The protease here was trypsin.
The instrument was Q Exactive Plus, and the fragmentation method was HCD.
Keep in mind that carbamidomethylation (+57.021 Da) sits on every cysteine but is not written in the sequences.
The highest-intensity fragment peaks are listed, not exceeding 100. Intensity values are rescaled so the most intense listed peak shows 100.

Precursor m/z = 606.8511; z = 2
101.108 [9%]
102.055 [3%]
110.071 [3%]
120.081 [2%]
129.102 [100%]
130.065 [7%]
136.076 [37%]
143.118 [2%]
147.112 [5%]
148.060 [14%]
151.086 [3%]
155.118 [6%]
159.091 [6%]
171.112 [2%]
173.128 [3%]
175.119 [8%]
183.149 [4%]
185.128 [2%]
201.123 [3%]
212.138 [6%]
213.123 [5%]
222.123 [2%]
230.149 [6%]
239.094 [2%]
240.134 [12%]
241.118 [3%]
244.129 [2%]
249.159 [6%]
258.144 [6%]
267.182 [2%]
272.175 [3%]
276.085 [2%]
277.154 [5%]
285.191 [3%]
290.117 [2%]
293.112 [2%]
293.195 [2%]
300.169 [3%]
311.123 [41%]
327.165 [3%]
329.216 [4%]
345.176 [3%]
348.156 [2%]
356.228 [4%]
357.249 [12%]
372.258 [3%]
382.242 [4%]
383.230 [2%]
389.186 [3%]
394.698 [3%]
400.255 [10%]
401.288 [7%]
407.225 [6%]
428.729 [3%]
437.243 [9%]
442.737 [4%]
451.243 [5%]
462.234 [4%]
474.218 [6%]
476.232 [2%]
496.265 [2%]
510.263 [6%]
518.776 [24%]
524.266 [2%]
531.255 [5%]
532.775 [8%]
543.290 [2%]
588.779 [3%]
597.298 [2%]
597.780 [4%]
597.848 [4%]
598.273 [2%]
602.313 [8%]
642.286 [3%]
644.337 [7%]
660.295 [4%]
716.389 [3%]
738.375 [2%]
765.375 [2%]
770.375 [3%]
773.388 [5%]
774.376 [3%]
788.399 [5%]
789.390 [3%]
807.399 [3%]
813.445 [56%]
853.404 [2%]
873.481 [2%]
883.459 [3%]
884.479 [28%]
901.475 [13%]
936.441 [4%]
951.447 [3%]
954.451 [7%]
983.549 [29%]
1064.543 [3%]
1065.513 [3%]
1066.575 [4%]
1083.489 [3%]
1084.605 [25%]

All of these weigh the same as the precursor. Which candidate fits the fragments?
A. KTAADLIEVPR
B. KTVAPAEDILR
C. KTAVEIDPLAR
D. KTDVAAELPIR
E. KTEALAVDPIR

B. Totals of matched b and y ions: 6 for A, 13 for B, 7 for C, 6 for D and 4 for E.

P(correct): 99%
Peaks accounted for: 101.108 -> a1 | 102.055 -> imm(E) | 175.119 -> y1 | 212.138 -> b2-H2O | 213.123 -> b2-NH3 | 230.149 -> b2 | 240.134 -> APA internal | 249.159 -> b5++ | 329.216 -> b3 | 372.258 -> a4 | 382.242 -> b4-H2O | 383.230 -> b4-NH3 | 400.255 -> b4 | 401.288 -> y3 | 407.225 -> y7++ | 442.737 -> y8++ | 597.848 -> parent-H2O++ | 716.389 -> y6 | 813.445 -> y7 | 884.479 -> y8 | 983.549 -> y9 | 1066.575 -> y10-H2O | 1084.605 -> y10
Probably mixed in: KETDKWLYE, 2+, precursor 606.30. Ions: 148.060 -> y1 | 258.144 -> b2 | 311.123 -> y2 | 474.218 -> b4 | 602.313 -> b5 | 738.375 -> y5 | 853.404 -> y6 | 901.475 -> b7 | 954.451 -> y7 | 1064.543 -> b8